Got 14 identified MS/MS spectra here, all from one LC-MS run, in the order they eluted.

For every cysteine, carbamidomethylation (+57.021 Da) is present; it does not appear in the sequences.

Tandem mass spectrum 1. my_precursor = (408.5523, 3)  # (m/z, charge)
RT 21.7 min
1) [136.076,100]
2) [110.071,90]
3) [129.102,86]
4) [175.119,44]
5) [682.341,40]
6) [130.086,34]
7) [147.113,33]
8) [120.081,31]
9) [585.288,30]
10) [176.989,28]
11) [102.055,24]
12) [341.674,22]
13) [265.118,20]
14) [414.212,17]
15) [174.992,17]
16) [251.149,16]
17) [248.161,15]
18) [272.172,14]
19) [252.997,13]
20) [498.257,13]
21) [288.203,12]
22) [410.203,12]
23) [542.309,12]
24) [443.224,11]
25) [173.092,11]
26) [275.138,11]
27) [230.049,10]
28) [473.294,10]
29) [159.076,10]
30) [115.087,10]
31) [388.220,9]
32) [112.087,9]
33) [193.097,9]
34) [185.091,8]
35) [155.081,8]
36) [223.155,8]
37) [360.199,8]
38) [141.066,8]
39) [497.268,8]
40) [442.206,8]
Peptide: KYLHPSSYTK (confidence 99%)
Molecular formula: C57H86N14O16
Monoisotopic mass: 1222.6346 Da
Backbone bonds with an ion: 6 of 9
Taxon: Homo sapiens
Order not shown by the fragments: K1-L3, S7-Y8
Fragment annotation: {"immonium H": 110.071, "y1-H2O": 129.102, "y1-NH3": 130.086, "immonium Y": 136.076, "y1": 147.113, "internal PS": 185.091, "internal LH-CO": 223.155, "y2": 248.161, "internal LH": 251.149, "internal YT": 265.118, "b2-NH3": 275.138, "y6++": 341.674, "b3-NH3": 388.220, "y7++": 410.203, "internal YLH": 414.212, "y4": 498.257, "b4": 542.309, "y5": 585.288, "y6": 682.341}

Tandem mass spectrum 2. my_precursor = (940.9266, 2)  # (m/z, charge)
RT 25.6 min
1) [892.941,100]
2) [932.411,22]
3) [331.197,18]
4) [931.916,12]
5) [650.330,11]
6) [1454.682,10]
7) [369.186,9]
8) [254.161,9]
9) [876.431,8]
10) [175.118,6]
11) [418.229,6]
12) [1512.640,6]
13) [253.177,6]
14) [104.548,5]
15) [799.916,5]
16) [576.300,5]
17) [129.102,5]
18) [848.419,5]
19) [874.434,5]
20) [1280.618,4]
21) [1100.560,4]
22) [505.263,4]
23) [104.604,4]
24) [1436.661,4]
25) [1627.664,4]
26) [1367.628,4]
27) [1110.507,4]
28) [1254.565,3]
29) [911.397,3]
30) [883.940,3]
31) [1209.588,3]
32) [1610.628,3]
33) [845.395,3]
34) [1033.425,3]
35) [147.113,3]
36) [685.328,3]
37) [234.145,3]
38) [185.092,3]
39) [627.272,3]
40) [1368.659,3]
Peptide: RPDEEYNEGTSSVQNR (confidence 90%)
Molecular formula: C75H117N25O32
Monoisotopic mass: 1879.8296 Da
Backbone bonds with an ion: 5 of 15
Taxon: Homo sapiens
Order not shown by the fragments: R1-P2, Y6-E8, G9-N15
Fragment annotation: {"y1": 175.118, "b2": 254.161, "b3": 369.186, "b5": 627.272, "y8": 848.419, "precursor-H2O++": 931.916, "precursor-NH3++": 932.411, "b8": 1033.425, "y11": 1254.565, "y13": 1512.640, "y14-NH3": 1610.628, "y14": 1627.664}

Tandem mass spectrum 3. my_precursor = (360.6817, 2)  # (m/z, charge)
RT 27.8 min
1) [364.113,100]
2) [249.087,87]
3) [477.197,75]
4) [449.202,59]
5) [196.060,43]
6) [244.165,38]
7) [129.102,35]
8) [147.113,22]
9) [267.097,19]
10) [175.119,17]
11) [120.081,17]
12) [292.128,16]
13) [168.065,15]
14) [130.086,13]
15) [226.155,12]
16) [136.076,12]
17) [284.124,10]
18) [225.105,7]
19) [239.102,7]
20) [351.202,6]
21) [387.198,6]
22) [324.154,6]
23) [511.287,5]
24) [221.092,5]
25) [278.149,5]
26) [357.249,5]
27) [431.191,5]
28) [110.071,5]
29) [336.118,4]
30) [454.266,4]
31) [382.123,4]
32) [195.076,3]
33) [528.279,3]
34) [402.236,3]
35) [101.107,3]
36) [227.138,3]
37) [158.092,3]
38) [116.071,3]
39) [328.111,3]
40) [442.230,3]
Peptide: GSSSGTPK (confidence 90%)
Molecular formula: C28H49N9O13
Monoisotopic mass: 719.3450 Da
Backbone bonds with an ion: 3 of 7
Taxon: Homo sapiens
Order not shown by the fragments: G1-S4, G5-T6
Fragment annotation: {"immonium K": 101.107, "y1-H2O": 129.102, "y1-NH3": 130.086, "y1": 147.113, "y2-H2O": 226.155, "y2-NH3": 227.138, "y2": 244.165, "y4": 402.236, "a6": 449.202, "b6": 477.197}

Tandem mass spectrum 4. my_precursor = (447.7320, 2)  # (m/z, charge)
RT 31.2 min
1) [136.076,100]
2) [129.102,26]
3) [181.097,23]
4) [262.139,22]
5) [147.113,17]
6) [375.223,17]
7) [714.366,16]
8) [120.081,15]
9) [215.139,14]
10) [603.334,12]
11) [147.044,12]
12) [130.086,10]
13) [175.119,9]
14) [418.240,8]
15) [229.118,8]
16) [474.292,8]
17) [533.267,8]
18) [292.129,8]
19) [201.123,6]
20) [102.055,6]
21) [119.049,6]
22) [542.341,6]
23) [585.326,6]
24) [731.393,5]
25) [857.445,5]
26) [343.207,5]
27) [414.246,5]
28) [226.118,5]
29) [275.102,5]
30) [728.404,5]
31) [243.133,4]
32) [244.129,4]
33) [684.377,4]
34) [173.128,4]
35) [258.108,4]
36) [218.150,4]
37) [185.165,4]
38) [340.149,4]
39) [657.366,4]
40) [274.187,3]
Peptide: YQEVLDK (confidence 99%)
Molecular formula: C40H63N9O14
Monoisotopic mass: 893.4494 Da
Backbone bonds with an ion: 6 of 6
Taxon: Homo sapiens
Order not shown by the fragments: none
Fragment annotation: {"immonium E": 102.055, "y1-H2O": 129.102, "y1-NH3": 130.086, "immonium Y": 136.076, "y1": 147.113, "internal EV-CO": 201.123, "internal EV": 229.118, "y2-H2O": 244.129, "internal QE": 258.108, "y2": 262.139, "b2-NH3": 275.102, "b2": 292.129, "y3": 375.223, "y4": 474.292, "y5-H2O": 585.326, "y5": 603.334, "y6-NH3": 714.366, "y6": 731.393}
Likely also present: LEEIEADKAPAR/3 at m/z 447.90, with y1 175.119, b2 243.133, y3 343.207, y4 414.246, y5 542.341, y6 657.366, y7 728.404, y8 857.445

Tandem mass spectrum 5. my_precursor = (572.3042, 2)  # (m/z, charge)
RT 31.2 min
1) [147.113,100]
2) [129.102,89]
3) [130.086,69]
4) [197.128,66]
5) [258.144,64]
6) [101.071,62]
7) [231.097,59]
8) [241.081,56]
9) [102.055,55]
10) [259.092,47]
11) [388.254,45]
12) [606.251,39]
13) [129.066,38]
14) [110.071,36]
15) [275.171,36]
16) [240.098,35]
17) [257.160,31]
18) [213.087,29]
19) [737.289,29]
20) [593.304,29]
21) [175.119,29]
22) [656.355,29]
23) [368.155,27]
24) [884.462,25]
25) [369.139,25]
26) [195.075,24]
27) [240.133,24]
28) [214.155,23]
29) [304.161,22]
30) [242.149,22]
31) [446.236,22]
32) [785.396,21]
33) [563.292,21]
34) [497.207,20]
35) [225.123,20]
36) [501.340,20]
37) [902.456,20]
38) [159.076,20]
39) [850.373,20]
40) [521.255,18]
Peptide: EEQQQLLQK (confidence 90%)
Molecular formula: C48H82N14O18
Monoisotopic mass: 1142.5932 Da
Backbone bonds with an ion: 5 of 8
Order not shown by the fragments: none
Fragment annotation: {"immonium Q": 101.071, "a1": 102.055, "y1-H2O": 129.102, "y1-NH3": 130.086, "y1": 147.113, "internal QL-CO": 214.155, "a2": 231.097, "b2-H2O": 241.081, "internal QL": 242.149, "y2-H2O": 257.160, "y2-NH3": 258.144, "b2": 259.092, "y2": 275.171, "b3-H2O": 369.139, "y3": 388.254, "y4": 501.340, "precursor-H2O++": 563.292}

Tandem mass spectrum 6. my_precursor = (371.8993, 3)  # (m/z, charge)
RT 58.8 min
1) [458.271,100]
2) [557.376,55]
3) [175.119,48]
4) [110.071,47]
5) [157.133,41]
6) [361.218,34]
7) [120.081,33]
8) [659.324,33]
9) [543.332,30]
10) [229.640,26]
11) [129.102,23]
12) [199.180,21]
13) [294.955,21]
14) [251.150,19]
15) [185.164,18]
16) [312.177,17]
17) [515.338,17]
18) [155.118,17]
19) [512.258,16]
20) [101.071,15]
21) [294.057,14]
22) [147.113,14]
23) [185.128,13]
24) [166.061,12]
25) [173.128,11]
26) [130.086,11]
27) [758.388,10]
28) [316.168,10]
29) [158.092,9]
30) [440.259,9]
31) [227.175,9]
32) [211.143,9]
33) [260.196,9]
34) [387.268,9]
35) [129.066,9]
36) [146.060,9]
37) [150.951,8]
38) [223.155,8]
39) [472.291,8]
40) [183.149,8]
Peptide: KVMLALPSVR (confidence 99%)
Molecular formula: C50H92N14O12S
Monoisotopic mass: 1112.6740 Da
Backbone bonds with an ion: 5 of 9
Taxon: Homo sapiens
Order not shown by the fragments: K1-L4, S8-V9
Fragment annotation: {"y1-NH3": 158.092, "y1": 175.119, "b2-NH3": 211.143, "y4++": 229.640, "internal MLA": 316.168, "y3": 361.218, "y4-H2O": 440.259, "y4": 458.271, "b4": 472.291, "a5": 515.338, "b5": 543.332}

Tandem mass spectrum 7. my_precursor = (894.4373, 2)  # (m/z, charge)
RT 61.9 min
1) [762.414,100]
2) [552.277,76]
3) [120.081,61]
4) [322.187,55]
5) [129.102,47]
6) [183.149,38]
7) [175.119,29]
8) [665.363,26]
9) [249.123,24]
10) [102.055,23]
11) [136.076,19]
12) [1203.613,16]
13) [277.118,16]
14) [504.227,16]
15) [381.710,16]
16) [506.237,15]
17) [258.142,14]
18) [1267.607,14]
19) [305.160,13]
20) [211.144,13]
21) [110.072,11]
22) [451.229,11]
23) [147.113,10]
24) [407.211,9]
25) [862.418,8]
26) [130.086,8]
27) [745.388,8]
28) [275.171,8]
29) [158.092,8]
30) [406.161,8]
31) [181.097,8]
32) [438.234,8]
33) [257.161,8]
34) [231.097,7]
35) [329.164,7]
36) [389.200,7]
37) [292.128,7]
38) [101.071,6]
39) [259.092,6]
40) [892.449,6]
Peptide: KFMNPFNM(ox)PNLYQK (confidence 99%)
Molecular formula: C82H122N20O21S2
Monoisotopic mass: 1786.8535 Da
Backbone bonds with an ion: 7 of 13
Taxon: Homo sapiens
Order not shown by the fragments: K1-M3, P5-M8, N10-L11
Fragment annotation: {"immonium Q": 101.071, "immonium F": 120.081, "y1-H2O": 129.102, "y1-NH3": 130.086, "immonium Y": 136.076, "y1": 147.113, "y2-H2O": 257.161, "y2-NH3": 258.142, "y2": 275.171, "b3-H2O": 389.200, "b3": 407.211, "y3": 438.234, "b4-NH3": 504.227, "y5": 665.363, "y6-NH3": 745.388, "y6": 762.414, "y10-CH4SO": 1203.613, "y10": 1267.607}

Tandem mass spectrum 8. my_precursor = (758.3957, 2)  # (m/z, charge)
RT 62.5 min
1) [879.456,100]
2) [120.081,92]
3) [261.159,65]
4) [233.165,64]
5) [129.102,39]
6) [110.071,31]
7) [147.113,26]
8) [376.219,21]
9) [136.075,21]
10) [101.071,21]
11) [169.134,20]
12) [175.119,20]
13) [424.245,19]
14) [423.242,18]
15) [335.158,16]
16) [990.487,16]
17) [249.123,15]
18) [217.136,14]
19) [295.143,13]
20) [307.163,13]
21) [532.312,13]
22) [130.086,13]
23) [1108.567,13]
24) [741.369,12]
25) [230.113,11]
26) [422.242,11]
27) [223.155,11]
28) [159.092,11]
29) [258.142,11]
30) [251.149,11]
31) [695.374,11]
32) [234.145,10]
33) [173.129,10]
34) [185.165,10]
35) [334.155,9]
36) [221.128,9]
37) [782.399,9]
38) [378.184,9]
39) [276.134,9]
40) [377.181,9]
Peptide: IFFTQPSYGVAASK (confidence 99%)
Molecular formula: C72H106N16O20
Monoisotopic mass: 1514.7769 Da
Backbone bonds with an ion: 9 of 13
Taxon: Homo sapiens
Order not shown by the fragments: I1-F2, T4-Q5, G9-V10
Fragment annotation: {"immonium Q": 101.071, "immonium F": 120.081, "y1-H2O": 129.102, "y1-NH3": 130.086, "immonium Y": 136.075, "y1": 147.113, "internal FT-CO": 221.128, "internal TQ": 230.113, "a2": 233.165, "y2": 234.145, "internal FT": 249.123, "b2": 261.159, "internal FF": 295.143, "y4": 376.219, "internal FTQ": 377.181, "y6": 532.312, "y7": 695.374, "y8": 782.399, "y9": 879.456, "y10-NH3": 990.487, "y11": 1108.567}

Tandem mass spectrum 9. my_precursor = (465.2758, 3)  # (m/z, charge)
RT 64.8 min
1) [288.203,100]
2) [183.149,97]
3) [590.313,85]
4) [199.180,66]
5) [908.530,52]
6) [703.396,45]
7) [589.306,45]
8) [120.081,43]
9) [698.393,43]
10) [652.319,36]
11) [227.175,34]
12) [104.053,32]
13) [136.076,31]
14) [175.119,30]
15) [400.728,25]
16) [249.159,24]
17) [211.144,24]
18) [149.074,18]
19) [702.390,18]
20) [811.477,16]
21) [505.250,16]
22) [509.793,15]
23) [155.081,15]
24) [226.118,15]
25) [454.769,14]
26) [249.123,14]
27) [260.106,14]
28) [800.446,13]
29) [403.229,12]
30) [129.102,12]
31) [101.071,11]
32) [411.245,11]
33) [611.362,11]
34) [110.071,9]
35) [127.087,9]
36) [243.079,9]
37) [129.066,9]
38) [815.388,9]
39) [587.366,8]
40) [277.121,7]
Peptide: LLMQPLSSIHVR (confidence 90%)
Molecular formula: C62H108N18O16S
Monoisotopic mass: 1392.7911 Da
Backbone bonds with an ion: 7 of 11
Taxon: Homo sapiens
Order not shown by the fragments: M3-Q4, S8-I9, H10-V11
Fragment annotation: {"immonium Q": 101.071, "immonium M": 104.053, "immonium H": 110.071, "y1": 175.119, "a2": 199.180, "b2": 227.175, "y3": 411.245, "y8++": 454.769, "y9-H2O++": 509.793, "y5": 611.362, "y6": 698.393, "y7": 811.477, "y8": 908.530}
Likely also present: AGPIWDLR/2 at m/z 464.26, with b2 129.066, b3 226.118, y2 288.203, y3 403.229, y4 589.306, y5 702.390

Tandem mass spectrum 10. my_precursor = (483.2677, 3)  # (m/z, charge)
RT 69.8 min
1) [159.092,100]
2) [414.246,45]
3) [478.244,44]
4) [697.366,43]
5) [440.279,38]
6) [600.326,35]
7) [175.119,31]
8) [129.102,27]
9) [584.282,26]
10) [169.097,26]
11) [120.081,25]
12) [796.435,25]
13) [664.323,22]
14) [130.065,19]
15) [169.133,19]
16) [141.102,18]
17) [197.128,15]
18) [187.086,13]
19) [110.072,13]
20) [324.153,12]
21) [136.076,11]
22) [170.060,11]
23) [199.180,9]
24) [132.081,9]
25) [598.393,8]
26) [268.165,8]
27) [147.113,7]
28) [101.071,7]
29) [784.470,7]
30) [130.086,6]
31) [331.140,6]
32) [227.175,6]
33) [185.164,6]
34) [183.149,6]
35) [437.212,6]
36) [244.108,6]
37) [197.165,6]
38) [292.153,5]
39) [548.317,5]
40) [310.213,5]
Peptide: KLLVSGWWGM(ox)VR (confidence 90%)
Molecular formula: C68H106N18O15S
Monoisotopic mass: 1446.7806 Da
Backbone bonds with an ion: 4 of 11
Taxon: Homo sapiens
Order not shown by the fragments: K1-G6, G9-V11
Fragment annotation: {"immonium W": 159.092, "b3-H2O++": 169.133, "y1": 175.119, "y5-NH3++": 324.153, "internal SGW": 331.140, "y4-CH4SO": 414.246, "y4": 478.244, "b6": 598.393, "y5-CH4SO": 600.326, "y5": 664.323, "b7": 784.470}

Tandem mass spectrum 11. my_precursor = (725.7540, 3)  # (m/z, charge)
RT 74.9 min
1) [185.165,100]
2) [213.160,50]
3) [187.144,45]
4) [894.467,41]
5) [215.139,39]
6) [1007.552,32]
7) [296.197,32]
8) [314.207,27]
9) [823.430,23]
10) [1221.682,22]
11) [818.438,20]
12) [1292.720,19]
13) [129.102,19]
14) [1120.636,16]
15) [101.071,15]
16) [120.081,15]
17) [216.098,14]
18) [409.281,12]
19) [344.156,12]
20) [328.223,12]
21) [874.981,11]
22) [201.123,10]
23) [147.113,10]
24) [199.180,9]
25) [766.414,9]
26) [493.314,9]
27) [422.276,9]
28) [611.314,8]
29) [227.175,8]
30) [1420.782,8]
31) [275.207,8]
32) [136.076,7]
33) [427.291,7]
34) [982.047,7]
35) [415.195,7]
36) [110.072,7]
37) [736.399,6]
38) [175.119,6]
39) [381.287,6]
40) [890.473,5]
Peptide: LVTLISQQATLLASNEAFKK (confidence 99%)
Molecular formula: C98H167N25O30
Monoisotopic mass: 2174.2311 Da
Backbone bonds with an ion: 16 of 19
Taxon: Homo sapiens
Order not shown by the fragments: L1-V2, S6-Q7, N15-E16
Fragment annotation: {"immonium Q": 101.071, "immonium F": 120.081, "y1-H2O": 129.102, "y1": 147.113, "a2": 185.165, "internal TL-CO": 187.144, "internal LI-CO": 199.180, "internal VT": 201.123, "b2": 213.160, "internal TL": 215.139, "internal SQ": 216.098, "internal LI": 227.175, "y2": 275.207, "b3-H2O": 296.197, "b3": 314.207, "internal TLI": 328.223, "internal SQQ": 344.156, "b4-H2O": 409.281, "internal SQQA": 415.195, "y3": 422.276, "b4": 427.291, "y4": 493.314, "y6": 736.399, "y14-NH3++": 766.414, "y15++": 818.438, "y7": 823.430, "y16++": 874.981, "y8": 894.467, "y18++": 982.047, "y9": 1007.552, "y10": 1120.636, "y11": 1221.682, "y12": 1292.720, "y13": 1420.782}

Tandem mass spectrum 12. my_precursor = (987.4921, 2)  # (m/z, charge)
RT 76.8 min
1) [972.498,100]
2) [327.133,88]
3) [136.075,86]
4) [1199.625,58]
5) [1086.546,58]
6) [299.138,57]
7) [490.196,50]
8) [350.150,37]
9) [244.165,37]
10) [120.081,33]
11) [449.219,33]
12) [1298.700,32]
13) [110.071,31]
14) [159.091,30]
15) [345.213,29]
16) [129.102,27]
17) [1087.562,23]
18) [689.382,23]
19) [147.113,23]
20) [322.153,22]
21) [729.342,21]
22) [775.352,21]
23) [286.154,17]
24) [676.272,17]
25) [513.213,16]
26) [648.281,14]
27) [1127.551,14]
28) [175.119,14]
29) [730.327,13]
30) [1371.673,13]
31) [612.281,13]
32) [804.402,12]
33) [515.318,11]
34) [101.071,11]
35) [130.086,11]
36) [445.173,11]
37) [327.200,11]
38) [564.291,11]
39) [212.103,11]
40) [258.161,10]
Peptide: YYYWVINPADSSGITPK (confidence 99%)
Molecular formula: C94H132N20O27
Monoisotopic mass: 1972.9571 Da
Backbone bonds with an ion: 12 of 16
Taxon: Homo sapiens
Order not shown by the fragments: P8-A9, G13-I14
Fragment annotation: {"y1-H2O": 129.102, "y1-NH3": 130.086, "immonium Y": 136.075, "y1": 147.113, "immonium W": 159.091, "internal NP": 212.103, "y2": 244.165, "internal WV-CO": 258.161, "internal WV": 286.154, "a2": 299.138, "internal YW-CO": 322.153, "b2": 327.133, "y3-H2O": 327.200, "y3": 345.213, "internal YW": 350.150, "internal YWV": 449.219, "b3": 490.196, "internal YYW": 513.213, "y5": 515.318, "internal YYWV": 612.281, "a4": 648.281, "b4": 676.272, "y7": 689.382, "y8": 804.402, "y10": 972.498, "y11": 1086.546, "y12": 1199.625, "y13": 1298.700}

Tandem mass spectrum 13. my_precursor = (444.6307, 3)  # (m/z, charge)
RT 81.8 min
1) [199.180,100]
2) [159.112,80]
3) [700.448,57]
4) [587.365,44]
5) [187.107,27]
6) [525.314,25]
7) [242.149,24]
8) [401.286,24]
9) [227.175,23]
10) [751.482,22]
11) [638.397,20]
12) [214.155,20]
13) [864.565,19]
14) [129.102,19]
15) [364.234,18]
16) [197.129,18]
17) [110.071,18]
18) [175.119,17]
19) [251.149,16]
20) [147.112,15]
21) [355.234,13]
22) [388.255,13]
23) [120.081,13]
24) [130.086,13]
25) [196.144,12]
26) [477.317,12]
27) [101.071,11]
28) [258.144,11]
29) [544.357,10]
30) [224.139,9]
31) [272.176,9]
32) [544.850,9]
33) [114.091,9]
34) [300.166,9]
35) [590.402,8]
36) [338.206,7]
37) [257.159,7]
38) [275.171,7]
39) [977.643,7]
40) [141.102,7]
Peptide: LIQLLLLHLQK (confidence 99%)
Molecular formula: C64H114N16O14
Monoisotopic mass: 1330.8700 Da
Backbone bonds with an ion: 9 of 10
Taxon: Homo sapiens
Order not shown by the fragments: none
Fragment annotation: {"immonium Q": 101.071, "immonium H": 110.071, "y1-H2O": 129.102, "y1-NH3": 130.086, "y1": 147.112, "a2": 199.180, "internal IQ-CO": 214.155, "b2": 227.175, "internal IQ": 242.149, "internal LH": 251.149, "y2-H2O": 257.159, "y2-NH3": 258.144, "y2": 275.171, "b3-NH3": 338.206, "b3": 355.234, "internal LLH": 364.234, "y3": 388.255, "internal LLLH": 477.317, "y4": 525.314, "y9-NH3++": 544.850, "y5": 638.397, "y6": 751.482, "y7": 864.565, "y8": 977.643}

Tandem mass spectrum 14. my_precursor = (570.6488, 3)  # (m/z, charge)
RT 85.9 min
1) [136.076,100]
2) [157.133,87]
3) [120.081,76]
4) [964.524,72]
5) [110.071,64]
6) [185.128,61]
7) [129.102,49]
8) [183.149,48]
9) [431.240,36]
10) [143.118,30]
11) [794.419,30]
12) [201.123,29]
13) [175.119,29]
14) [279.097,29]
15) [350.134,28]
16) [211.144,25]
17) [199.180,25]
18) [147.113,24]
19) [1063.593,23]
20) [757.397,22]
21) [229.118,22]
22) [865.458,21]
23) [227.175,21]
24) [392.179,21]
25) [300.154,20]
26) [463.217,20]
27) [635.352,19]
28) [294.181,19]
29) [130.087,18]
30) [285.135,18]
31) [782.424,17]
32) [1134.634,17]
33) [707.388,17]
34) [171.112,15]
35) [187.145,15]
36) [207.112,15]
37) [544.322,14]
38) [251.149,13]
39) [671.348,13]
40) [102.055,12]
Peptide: LAYDIAVGLSYLHFK (confidence 99%)
Molecular formula: C83H124N18O21
Monoisotopic mass: 1708.9188 Da
Backbone bonds with an ion: 11 of 14
Taxon: Homo sapiens
Order not shown by the fragments: L1-A2, Y3-D4, G8-L9
Fragment annotation: {"immonium H": 110.071, "immonium F": 120.081, "y1-H2O": 129.102, "y1-NH3": 130.087, "immonium Y": 136.076, "internal AV-CO": 143.118, "y1": 147.113, "a2": 157.133, "internal AV": 171.112, "b2": 185.128, "internal LS": 201.123, "internal DI": 229.118, "internal LH": 251.149, "internal YD": 279.097, "internal HF": 285.135, "y2": 294.181, "internal DIA": 300.154, "internal AYD": 350.134, "internal YDI": 392.179, "y3": 431.240, "b4": 463.217, "y4": 544.322, "y5": 707.388, "y6": 794.419, "y8": 964.524, "y9": 1063.593, "y10": 1134.634}

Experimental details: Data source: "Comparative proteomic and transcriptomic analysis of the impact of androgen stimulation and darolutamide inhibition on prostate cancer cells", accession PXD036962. Sampled organism(s): Homo sapiens. Conditions of this sample: strain: VCaP; material: prostate cancer cell line. For digestion, trypsin was used. MS/MS on Q Exactive Plus, fragmentation by HCD.